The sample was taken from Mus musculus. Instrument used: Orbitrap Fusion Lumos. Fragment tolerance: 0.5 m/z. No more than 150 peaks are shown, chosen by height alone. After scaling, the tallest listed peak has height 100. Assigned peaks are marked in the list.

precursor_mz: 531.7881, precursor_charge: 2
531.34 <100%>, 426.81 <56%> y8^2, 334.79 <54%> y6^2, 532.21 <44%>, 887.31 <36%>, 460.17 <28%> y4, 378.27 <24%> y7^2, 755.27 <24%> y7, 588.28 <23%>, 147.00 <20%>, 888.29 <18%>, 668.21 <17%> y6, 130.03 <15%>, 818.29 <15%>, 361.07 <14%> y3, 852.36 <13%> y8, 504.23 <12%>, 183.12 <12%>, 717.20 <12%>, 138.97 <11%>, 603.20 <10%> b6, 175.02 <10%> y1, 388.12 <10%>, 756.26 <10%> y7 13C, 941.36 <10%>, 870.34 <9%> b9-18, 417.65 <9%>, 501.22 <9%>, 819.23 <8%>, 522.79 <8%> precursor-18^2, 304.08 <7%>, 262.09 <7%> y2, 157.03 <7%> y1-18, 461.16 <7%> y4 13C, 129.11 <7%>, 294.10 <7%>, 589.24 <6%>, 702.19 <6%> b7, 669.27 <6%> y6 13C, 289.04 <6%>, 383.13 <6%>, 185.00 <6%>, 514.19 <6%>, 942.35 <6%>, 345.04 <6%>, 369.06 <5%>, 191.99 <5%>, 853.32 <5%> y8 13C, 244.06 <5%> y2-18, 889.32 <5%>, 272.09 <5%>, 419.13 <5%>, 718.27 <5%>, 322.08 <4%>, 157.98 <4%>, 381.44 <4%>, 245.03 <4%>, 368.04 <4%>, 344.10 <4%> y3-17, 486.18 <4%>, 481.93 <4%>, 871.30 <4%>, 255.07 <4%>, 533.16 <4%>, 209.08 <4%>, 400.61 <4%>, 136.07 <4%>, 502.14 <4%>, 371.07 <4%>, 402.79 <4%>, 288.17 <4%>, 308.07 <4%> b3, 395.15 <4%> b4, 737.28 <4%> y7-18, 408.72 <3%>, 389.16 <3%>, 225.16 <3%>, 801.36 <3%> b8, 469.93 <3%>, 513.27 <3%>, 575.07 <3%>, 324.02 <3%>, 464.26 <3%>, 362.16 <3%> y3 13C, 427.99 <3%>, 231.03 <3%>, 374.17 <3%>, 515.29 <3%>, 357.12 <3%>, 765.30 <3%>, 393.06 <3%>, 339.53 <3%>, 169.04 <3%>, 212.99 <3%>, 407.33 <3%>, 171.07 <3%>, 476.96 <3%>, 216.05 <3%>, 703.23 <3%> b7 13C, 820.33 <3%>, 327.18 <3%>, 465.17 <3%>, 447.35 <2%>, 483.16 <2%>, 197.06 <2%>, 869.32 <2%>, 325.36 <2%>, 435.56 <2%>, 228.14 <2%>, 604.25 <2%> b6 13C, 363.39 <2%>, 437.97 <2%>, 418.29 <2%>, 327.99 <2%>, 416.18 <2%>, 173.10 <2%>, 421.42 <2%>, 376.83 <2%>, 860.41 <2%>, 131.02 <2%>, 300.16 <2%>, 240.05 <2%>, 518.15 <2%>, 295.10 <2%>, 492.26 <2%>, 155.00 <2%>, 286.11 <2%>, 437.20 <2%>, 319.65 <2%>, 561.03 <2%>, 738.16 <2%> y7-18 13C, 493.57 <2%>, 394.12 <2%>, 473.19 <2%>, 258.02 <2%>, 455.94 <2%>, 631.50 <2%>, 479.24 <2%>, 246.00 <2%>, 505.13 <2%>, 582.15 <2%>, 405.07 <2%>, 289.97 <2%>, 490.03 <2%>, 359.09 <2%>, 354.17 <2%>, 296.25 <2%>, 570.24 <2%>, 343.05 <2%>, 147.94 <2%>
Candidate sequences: {"[Ammonia-loss]-QVPSHAVVSR": "99%"}
Modified residues: ammonia loss on the N-terminus
Monoisotopic mass: 1061.5618 Da
Intensity explained: 33%
Protein: Lactotransferrin (Ltf, P08071)
Protein positions: 267-276
Taxon: Mus musculus
Order not shown by the fragments: Q1-V2, H5-A6